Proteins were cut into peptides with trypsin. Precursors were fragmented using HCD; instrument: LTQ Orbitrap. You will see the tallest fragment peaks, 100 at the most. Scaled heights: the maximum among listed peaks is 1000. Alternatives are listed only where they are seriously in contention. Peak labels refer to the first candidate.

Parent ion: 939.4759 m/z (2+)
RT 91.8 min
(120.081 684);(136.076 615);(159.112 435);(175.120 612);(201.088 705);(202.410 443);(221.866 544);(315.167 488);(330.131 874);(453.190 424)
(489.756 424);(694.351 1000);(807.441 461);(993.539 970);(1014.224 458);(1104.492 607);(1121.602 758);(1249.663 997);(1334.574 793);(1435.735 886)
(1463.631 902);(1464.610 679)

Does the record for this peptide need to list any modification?
The answer is no.

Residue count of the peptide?
Residue count: 16.

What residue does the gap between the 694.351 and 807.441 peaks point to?
Gap: 113.090 | Match: leucine or isoleucine (L/I) | Residue mass: 113.084

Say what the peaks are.
* 694.351 = y6
* 1249.663 = y11
* 993.539 = y9
* 1435.735 = y12
* 330.131 = b3
* 1121.602 = y10
* 201.088 = b2
* 136.076 = imm(Y)
* 175.120 = y1
* 315.167 = internal-QSV
* 807.441 = y7

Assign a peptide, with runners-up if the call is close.
- AEEIWQQSVIGDYLAR (confidence 99%)

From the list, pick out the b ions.
b2 and b3.